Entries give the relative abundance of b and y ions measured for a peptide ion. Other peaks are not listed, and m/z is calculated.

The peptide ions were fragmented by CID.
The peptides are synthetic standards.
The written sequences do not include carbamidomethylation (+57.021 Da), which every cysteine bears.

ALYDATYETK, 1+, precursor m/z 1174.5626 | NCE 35
348.192 1 b3
377.203 5 y3
463.219 5 b4
534.256 7 b5
540.266 41 y4
635.304 13 b6
641.314 32 y5
712.351 100 y6
798.367 10 b7
827.378 30 y7
927.409 23 b8
990.441 38 y8
1028.457 20 b9
1103.526 3 y9

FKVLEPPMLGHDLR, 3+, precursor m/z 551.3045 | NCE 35
175.119 2 y1
188.123 1 b3²⁺
202.119 1 y3²⁺
270.648 2 y4²⁺
276.171 11 b2
288.203 17 y2
299.159 1 y5²⁺
309.186 1 b5²⁺
355.701 2 y6²⁺
375.239 6 b3
403.230 2 y3
406.239 1 b7²⁺
421.221 1 y7²⁺
469.747 1 y8²⁺
471.760 1 b8²⁺
488.323 4 b4
518.274 54 y9²⁺
528.302 2 b9²⁺
540.289 6 y4
582.795 5 y10²⁺
597.310 6 y5
617.366 6 b5
625.342 1 b11²⁺
639.337 24 y11²⁺
682.855 14 b12²⁺
688.871 100 y12²⁺
710.394 4 y6
714.419 1 b6
739.397 1 b13²⁺
811.471 1 b7
841.435 2 y7
938.488 2 y8
942.512 2 b8
1035.540 3 y9
1055.596 1 b9
1112.617 1 b10
1164.583 1 y10
1277.667 1 y11
1376.735 1 y12

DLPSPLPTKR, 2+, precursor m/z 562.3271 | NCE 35
175.119 1 y1
229.118 2 b2
303.214 1 y2
326.171 1 b3
356.229 16 y6²⁺
399.745 5 y7²⁺
404.262 1 y3
413.203 1 b4
448.272 100 y8²⁺
475.271 1 b9²⁺
501.314 11 y4
504.814 35 y9²⁺
510.256 1 b5
614.398 1 y5
623.340 1 b6
711.451 27 y6
720.393 1 b7
798.483 7 y7
821.440 1 b8
895.536 12 y8
949.535 1 b9
1008.620 1 y9

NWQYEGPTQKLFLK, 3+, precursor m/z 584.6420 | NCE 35
204.136 1 y3²⁺
260.197 1 y2
301.130 9 b2
324.726 3 y5²⁺
407.265 1 y3
429.188 6 b3
439.279 2 y7²⁺
487.805 5 y8²⁺
516.316 19 y9²⁺
520.349 2 y4
592.251 1 b4
616.788 1 b10²⁺
648.444 2 y5
662.369 53 y11²⁺
673.330 4 b11²⁺
721.294 2 b5
726.398 100 y12²⁺
746.865 4 b12²⁺
776.503 2 y6
778.315 1 b6
803.407 3 b13²⁺
819.438 6 y13²⁺
875.368 1 b7
877.551 1 y7
974.603 1 y8
976.416 1 b8
1031.625 1 y9
1104.474 1 b9
1160.667 1 y10
1323.731 1 y11
1345.654 1 b11

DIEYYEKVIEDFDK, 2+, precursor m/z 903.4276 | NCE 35
262.140 4 y2
358.161 17 b3
409.208 34 y3
433.219 1 y7²⁺
471.216 1 b7²⁺
497.266 1 y8²⁺
521.224 16 b4
524.235 37 y4
561.787 1 y9²⁺
577.292 1 b9²⁺
643.319 10 y10²⁺
653.278 36 y5
684.288 12 b5
699.327 1 b11²⁺
724.851 100 y11²⁺
766.362 64 y6
772.861 1 b12²⁺
789.372 69 y12²⁺
813.330 18 b6
830.375 4 b13²⁺
845.914 85 y13²⁺
865.430 63 y7
941.425 4 b7
993.525 57 y8
1040.494 44 b8
1122.568 56 y9
1153.578 28 b9
1282.620 22 b10
1285.631 68 y10
1397.647 33 b11
1448.694 27 y11
1544.716 7 b12
1577.737 10 y12
1659.742 22 b13
1690.821 1 y13

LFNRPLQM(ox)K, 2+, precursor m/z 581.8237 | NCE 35
261.160 12 b2
294.148 28 y2
371.224 2 b6²⁺
375.203 2 b3
394.726 4 y6²⁺
422.207 10 y3
435.253 19 b7²⁺
451.747 42 y7²⁺
508.771 40 b8²⁺
525.282 46 y8²⁺
531.304 78 b4
535.291 4 y4
628.357 2 b5
632.344 51 y5
741.441 57 b6
788.445 12 y6
869.499 100 b7
902.488 68 y7
1016.535 42 b8
1049.556 3 y8

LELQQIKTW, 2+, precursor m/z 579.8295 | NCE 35
205.097 29 y1
243.134 56 b2
306.145 76 y2
338.195 2 y5²⁺
356.218 19 b3
402.224 3 y6²⁺
427.261 1 b7²⁺
434.240 89 y3
458.766 55 y7²⁺
477.785 13 b8²⁺
484.277 21 b4
523.287 3 y8²⁺
547.324 42 y4
612.335 26 b5
675.382 46 y5
725.419 100 b6
803.441 35 y6
853.514 47 b7
916.525 71 y7
954.562 79 b8
1045.568 3 y8

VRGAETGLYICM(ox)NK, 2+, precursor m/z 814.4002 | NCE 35
256.177 3 b2
261.156 6 y2
313.198 2 b3
336.177 1 b7²⁺
384.235 4 b4
408.191 9 y3
474.251 2 b9²⁺
479.230 2 y7²⁺
513.278 28 b5
558.265 1 y9²⁺
568.222 34 y4
610.808 2 b11²⁺
614.326 11 b6
622.786 1 y10²⁺
658.305 1 y11²⁺
671.347 8 b7
681.306 24 y5
684.326 2 b12²⁺
741.347 4 b13²⁺
764.866 20 y13²⁺
784.431 72 b8
844.369 22 y6
947.495 65 b9
957.453 3 y7
1014.475 9 y8
1060.579 100 b10
1115.522 19 y9
1220.609 25 b11
1244.565 2 y10
1315.602 2 y11
1367.645 10 b12
1372.624 10 y12
1481.688 7 b13
1528.725 1 y13

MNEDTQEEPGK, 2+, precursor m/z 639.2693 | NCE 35
204.134 5 y2
246.091 19 b2
280.140 1 y5²⁺
301.187 100 y3
344.169 1 y6²⁺
375.133 16 b3
394.693 1 y7²⁺
430.230 26 y4
490.160 14 b4
516.728 2 y9²⁺
559.272 26 y5
573.749 13 y10²⁺
591.208 8 b5
687.331 20 y6
719.266 8 b6
788.378 32 y7
848.309 18 b7
903.405 51 y8
977.352 64 b8
1032.448 63 y9
1074.404 2 b9
1131.426 3 b10
1146.491 17 y10

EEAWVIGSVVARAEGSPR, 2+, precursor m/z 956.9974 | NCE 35
272.172 1 y2
330.130 3 b3
359.204 1 y3
416.225 23 y4
516.209 4 b4
521.294 1 y10²⁺
545.268 3 y5
564.810 1 y11²⁺
593.320 3 y12²⁺
615.277 5 b5
616.305 10 y6
649.862 3 y13²⁺
699.397 4 y14²⁺
728.361 3 b6
749.388 1 b14²⁺
772.406 2 y7
777.899 1 b15²⁺
785.383 2 b7
792.436 7 y15²⁺
821.415 7 b16²⁺
827.955 100 y16²⁺
843.443 5 y8
872.415 4 b8
892.476 42 y17²⁺
942.512 21 y9
971.483 2 b9
1041.580 2 y10
1070.552 1 b10
1128.612 1 y11
1141.589 1 b11
1185.633 7 y12
1297.690 6 b12
1298.718 7 y13
1368.727 4 b13
1397.786 2 y14
1497.770 31 b14
1554.791 3 b15
1583.865 1 y15
1641.823 6 b16
1654.902 1 y16
1738.876 4 b17

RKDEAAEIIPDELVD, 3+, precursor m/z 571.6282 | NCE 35
233.113 4 y2
265.140 1 b4²⁺
285.203 1 b2
300.659 1 b5²⁺
336.177 1 b6²⁺
346.197 1 y3
400.230 1 b3
400.698 1 b7²⁺
457.241 4 b8²⁺
475.240 1 y4
513.783 9 b9²⁺
529.273 1 b4
562.309 8 b10²⁺
590.267 1 y5
600.310 1 b5
619.822 1 b11²⁺
671.347 1 b6
684.344 13 b12²⁺
687.320 5 y6
740.886 100 b13²⁺
790.420 15 b14²⁺
800.390 2 b7
800.404 2 y7
913.474 1 b8
913.488 1 y8
1026.558 1 b9
1042.530 1 y9

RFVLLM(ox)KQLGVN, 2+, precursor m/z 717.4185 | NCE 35
232.129 1 y2
289.151 1 y3
304.177 4 b2
388.728 1 b6²⁺
402.235 8 y4
403.215 30 y7²⁺
403.245 30 b3
452.775 1 b7²⁺
516.299 60 y9²⁺
516.329 60 b4
516.805 60 b8²⁺
530.293 8 y5
565.834 1 y10²⁺
573.347 21 b9²⁺
601.858 15 b10²⁺
629.413 100 b5
639.368 2 y11²⁺
651.392 53 b11²⁺
658.388 12 y6
776.449 76 b6
805.424 6 y7
904.544 32 b7
918.508 5 y8
1031.592 4 y9
1032.602 31 b8
1130.660 1 y10
1145.686 8 b9
1202.708 3 b10
1277.729 1 y11
1301.776 1 b11

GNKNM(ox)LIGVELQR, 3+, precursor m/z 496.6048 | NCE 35
172.072 1 b2
175.119 3 y1
208.634 1 y3²⁺
273.156 2 y4²⁺
281.126 1 b5²⁺
300.167 1 b3
303.178 10 y2
322.690 5 y5²⁺
337.668 13 b6²⁺
351.201 12 y6²⁺
394.210 43 b7²⁺
407.743 10 y7²⁺
414.210 5 b4
416.262 23 y3
422.721 7 b8²⁺
464.285 17 y8²⁺
472.255 19 b9²⁺
536.776 13 b10²⁺
545.304 35 y4
561.245 5 b5
593.318 11 b11²⁺
594.824 2 y10²⁺
644.373 14 y5
657.348 10 b12²⁺
658.871 5 y11²⁺
674.329 13 b6
701.394 100 y6
787.413 11 b7
814.478 9 y7
844.435 5 b8
927.562 1 y8
943.503 1 b9
1072.546 1 b10
1185.630 1 b11

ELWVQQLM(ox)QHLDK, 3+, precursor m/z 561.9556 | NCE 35
188.116 1 y3²⁺
243.134 3 b2
262.140 5 y2
320.674 2 y5²⁺
375.224 1 y3
394.192 15 y6²⁺
429.213 2 b3
450.734 18 y7²⁺
512.283 2 y4
514.763 34 y8²⁺
528.282 2 b4
578.793 100 y9²⁺
628.327 99 y10²⁺
640.341 1 y5
655.322 1 b10²⁺
656.340 1 b5
711.864 1 b11²⁺
721.366 73 y11²⁺
769.377 1 b12²⁺
777.909 1 y12²⁺
784.399 1 b6
787.377 1 y6
897.483 1 b7
900.461 1 y7
1028.519 1 y8
1044.518 1 b8
1156.578 1 y9